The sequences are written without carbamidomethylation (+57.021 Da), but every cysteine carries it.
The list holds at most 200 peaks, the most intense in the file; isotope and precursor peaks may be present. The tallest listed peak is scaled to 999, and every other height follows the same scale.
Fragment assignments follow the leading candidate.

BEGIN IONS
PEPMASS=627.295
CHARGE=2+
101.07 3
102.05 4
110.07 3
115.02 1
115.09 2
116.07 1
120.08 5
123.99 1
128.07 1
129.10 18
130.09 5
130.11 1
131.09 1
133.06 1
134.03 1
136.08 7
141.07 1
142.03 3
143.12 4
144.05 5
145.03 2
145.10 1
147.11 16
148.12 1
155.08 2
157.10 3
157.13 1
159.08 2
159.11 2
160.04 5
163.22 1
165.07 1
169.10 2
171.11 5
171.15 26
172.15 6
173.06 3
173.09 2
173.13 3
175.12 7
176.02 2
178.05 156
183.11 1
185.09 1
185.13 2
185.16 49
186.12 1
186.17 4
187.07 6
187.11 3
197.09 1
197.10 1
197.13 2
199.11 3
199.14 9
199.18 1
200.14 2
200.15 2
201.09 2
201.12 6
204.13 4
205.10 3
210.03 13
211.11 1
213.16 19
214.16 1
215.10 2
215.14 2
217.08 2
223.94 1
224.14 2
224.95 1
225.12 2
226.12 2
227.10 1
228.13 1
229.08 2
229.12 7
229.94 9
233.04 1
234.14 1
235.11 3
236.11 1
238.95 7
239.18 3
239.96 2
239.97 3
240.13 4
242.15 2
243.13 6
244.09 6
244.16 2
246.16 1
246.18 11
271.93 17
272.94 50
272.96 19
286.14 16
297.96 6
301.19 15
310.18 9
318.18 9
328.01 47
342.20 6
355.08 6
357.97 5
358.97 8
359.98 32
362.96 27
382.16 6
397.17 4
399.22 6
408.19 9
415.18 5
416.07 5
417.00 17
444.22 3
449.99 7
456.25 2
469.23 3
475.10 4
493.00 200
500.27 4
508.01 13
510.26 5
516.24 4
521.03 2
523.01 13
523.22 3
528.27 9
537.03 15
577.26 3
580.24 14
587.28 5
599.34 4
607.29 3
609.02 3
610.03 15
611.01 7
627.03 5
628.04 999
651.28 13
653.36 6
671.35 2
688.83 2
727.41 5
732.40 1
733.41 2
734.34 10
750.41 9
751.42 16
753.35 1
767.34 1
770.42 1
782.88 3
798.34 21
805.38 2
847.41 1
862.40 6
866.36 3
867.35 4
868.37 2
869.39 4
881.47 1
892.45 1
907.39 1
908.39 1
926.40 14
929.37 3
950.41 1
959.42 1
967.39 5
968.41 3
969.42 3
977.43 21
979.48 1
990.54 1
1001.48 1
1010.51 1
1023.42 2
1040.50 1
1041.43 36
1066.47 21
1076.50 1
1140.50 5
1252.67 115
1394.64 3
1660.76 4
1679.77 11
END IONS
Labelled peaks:
- 147.11: y1+ +K
- 408.19: y4+ +GGM[+15.9949]
- 523.22: y5+ +N[+0.9840]
- 580.24: y6+ +G
- 651.28: y7+ +A
- 798.34: y8+ +F
- 869.39: y9+ +A
- 926.40: y10+ +G
- 1041.43: y11+ +D
- 1140.50: y12+ +V
- 213.16: b2+ +IV
- 456.25: b5+ +DGA
- 129.10: y1-H2O+
- 130.09: y1-NH3+
- 516.24: y6-CH4SO+
- 587.28: y7-CH4SO+
- 734.34: y8-CH4SO+
- 805.38: y9-CH4SO+
- 862.40: y10-CH4SO+
- 977.43: y11-CH4SO+
- 1023.42: y11-H2O+
- 1076.50: y12-CH4SO+
- 310.18: b3-H2O+
- 185.16: a2+
- 120.08: imm(F)
- 130.11: y1-H2O+ isotope
- 148.12: y1+ isotope
- 186.17: a2+ isotope
- 214.16: b2+ isotope
Assignment: IVDGAFAGN[+0.9840]GGM[+15.9949]K
Est. probability: 98%
Modified residues: deamidation on N9 and oxidation on M12; Molecular formula: C53H84N14O19S; Calculated monoisotopic mass: 1252.5758 Da; Cleavages seen: 10 of 12; Protein: Zinc finger CCCH domain-containing protein 14 (LOC107831868, A0A1S4DP05); Protein positions: 8-20

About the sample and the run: organism=Nicotiana benthamiana. The enzyme used for digestion was trypsin. Processing: isotope clusters collapsed and converted to charge 1; other peaks left as measured.